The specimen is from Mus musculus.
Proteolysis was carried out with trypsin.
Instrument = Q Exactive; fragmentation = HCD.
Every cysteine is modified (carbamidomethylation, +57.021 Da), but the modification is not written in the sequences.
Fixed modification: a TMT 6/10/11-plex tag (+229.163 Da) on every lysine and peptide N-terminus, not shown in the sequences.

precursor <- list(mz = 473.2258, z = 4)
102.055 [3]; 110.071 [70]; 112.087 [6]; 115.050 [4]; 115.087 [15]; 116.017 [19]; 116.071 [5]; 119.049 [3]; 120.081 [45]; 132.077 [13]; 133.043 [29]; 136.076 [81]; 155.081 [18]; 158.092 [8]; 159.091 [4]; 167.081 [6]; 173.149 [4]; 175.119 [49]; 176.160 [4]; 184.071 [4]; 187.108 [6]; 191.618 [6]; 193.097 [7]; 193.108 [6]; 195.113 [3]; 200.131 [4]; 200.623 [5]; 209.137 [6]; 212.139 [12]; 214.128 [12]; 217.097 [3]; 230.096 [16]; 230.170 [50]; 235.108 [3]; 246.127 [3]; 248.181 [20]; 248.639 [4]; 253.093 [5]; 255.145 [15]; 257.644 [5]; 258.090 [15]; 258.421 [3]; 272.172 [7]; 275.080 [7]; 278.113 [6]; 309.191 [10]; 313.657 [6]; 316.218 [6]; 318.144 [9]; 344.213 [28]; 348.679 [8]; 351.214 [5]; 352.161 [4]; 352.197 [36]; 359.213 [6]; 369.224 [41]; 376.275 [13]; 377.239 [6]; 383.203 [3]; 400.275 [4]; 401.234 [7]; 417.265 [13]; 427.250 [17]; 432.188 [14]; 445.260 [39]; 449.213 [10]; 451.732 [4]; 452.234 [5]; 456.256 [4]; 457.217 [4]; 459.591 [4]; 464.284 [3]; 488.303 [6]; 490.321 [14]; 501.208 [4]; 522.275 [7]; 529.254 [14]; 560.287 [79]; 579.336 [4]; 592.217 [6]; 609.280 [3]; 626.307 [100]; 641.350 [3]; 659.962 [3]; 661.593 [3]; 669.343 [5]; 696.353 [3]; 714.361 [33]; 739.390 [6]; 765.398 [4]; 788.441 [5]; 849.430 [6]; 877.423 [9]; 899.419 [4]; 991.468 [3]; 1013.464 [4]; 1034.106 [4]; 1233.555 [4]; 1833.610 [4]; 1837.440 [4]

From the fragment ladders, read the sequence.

Precursor (4+) at m/z 473.2258: neutral mass 1888.874 Da.

The y series goes from the C-terminus, and its starting value is water plus a proton (19.018):
y1 175.119: +156.101 = R
y2 272.172: +97.053 = P
y3 369.224: +97.052 = P
y4 529.254: +160.030 = C(+57.02)
y5 626.307: +97.053 = P
y6 739.390: +113.083 = L/I
y7 899.419: +160.029 = C(+57.02)
y8 1013.464: +114.045 = N
y10 1233.555: +220.091 = possibly G + Y
Interval from the last y ion to the full peptide (MH+): 656.33 = residues not identified by this step

The b-ion series, read from the N-terminus, with a start of 1.007 (one proton):
b1 344.213: +343.206 = N with the terminal +229.16
b2 445.260: +101.047 = T
b3 560.287: +115.027 = D
b5 714.361: +154.074 = possibly G + P
b6 877.423: +163.062 = Y
b7 991.468: +114.045 = N

Given the precursor mass, the b ion at 560.287 and the y ion at 1233.555 break bonds that are 97.05 apart: P
Given the precursor mass, the b ion at 714.361 and the y ion at 1233.555 break bonds that are 57.03 apart: G

Spectrum assigned to NTDPGYNCLPCPPR (calc. 1888.876 Da). The steps do not tell L from I, so the letters chosen there are not shown by the ladders.

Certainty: 0.99
Assigned peaks: 175.119 y1, 272.172 y2, 369.224 y3, 529.254 y4, 626.307 y5, 313.657 y5^2, 739.390 y6, 899.419 y7, 1013.464 y8, 1233.555 y10, 344.213 b1, 445.260 b2, 560.287 b3, 714.361 b5, 877.423 b6, 991.468 b7, 158.092 y1-NH3, 255.145 y2-NH3, 351.214 y3-H2O, 352.197 y3-NH3, 609.280 y5-NH3, 427.250 b2-H2O, 696.353 b5-H2O, 316.218 a1, 417.265 a2, 849.430 a6, 155.081 internal-PG, 195.113 internal-PP, 230.096 internal-PC-CO, 258.090 internal-PC, 275.080 internal-NC, 278.113 internal-YN, 318.144 internal-PGY, 432.188 internal-PGYN, 592.217 internal-PGYNC, 112.087 imm(R-NH3), 133.043 imm(C(cam)), 136.076 imm(Y), 230.170 cleaved tag